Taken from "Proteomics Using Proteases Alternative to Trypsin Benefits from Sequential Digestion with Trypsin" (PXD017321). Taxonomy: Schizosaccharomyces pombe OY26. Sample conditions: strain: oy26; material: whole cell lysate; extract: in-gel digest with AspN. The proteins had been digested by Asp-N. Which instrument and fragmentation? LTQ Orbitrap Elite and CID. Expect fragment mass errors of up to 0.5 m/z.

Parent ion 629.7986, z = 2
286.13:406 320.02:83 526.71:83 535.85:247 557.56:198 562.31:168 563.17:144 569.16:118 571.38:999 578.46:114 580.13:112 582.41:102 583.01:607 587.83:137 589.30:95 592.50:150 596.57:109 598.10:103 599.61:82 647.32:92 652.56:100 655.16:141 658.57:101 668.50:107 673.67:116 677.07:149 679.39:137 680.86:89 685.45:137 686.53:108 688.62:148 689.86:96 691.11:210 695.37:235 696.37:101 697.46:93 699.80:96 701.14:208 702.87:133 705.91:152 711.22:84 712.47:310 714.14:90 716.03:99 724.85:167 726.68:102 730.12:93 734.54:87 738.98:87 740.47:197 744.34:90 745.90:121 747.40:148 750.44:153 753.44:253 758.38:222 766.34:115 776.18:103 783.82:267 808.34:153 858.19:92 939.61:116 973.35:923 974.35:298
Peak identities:
286.13 y3
695.37 y7
808.34 y8
320.02 b3
973.35 b9
571.38 b11++
696.37 y7 iso1
974.35 b9 iso1
Peptide: DGFMIHSGQPAV - 99%
Organism: Schizosaccharomyces pombe | Precursor neutral mass: 1257.583 Da